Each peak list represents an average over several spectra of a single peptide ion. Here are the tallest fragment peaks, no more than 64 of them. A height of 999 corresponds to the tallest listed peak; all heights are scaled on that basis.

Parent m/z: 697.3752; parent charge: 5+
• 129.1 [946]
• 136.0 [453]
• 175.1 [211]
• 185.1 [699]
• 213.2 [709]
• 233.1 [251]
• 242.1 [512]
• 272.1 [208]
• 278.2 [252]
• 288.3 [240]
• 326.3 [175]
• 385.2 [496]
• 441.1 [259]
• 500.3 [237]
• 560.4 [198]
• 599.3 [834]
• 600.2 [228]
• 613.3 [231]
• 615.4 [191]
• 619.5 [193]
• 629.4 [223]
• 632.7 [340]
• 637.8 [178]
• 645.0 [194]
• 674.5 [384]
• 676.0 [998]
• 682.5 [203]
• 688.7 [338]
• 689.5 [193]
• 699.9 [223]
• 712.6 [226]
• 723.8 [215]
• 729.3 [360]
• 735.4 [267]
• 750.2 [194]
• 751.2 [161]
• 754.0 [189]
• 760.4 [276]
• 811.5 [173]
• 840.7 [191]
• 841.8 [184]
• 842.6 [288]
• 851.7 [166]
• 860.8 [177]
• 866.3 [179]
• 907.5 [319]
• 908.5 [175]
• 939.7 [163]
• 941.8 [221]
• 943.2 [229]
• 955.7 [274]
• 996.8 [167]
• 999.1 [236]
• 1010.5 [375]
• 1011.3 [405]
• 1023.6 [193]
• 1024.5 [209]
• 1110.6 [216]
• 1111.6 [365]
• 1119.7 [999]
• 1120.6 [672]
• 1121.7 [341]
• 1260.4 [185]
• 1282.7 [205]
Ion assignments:
- 175.1: y1 +R
- 272.1: y2 +P
- 385.2: y3 +I
- 500.3: y4 +D
- 613.3: y5 +I
- 760.4: y6 +F
- 907.5: y7 +F
- 1119.7: y9 +PD
- 560.4: y9 2+
- 1282.7: y10 +Y
- 941.8: y15 2+
- 1010.5: y16 2+ +H
- 811.5: y20 3+
- 1260.4: y21 2+ +S
- 840.7: y21 3+
- 213.2: b2 +VL
- 326.3: b3 +L
- 851.7: b8
- 688.7: b19 3+
- 185.1: a2
- 1023.6: a10 or b19-H2O 2+
- 136.0: Imm-Y
- 908.5: y7 13C
- 1120.6: y9 13C
Proposed sequence: VLLKPATQLSNVTVHDLYAHYPDFFIDIPR (99%)
PTMs: none | Chemical formula: C164H248N40O44 | Matched intensity: 41% | Cleavages seen: 17 of 29 | Source protein: Glutathione-regulated potassium-efflux system ancillary protein KefG (kefG, P0A756) | Residues: 25-54

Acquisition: Taxon: Escherichia coli. Peptides were fragmented with HCD. Fragment masses are of low resolution, good to about 0.5 m/z.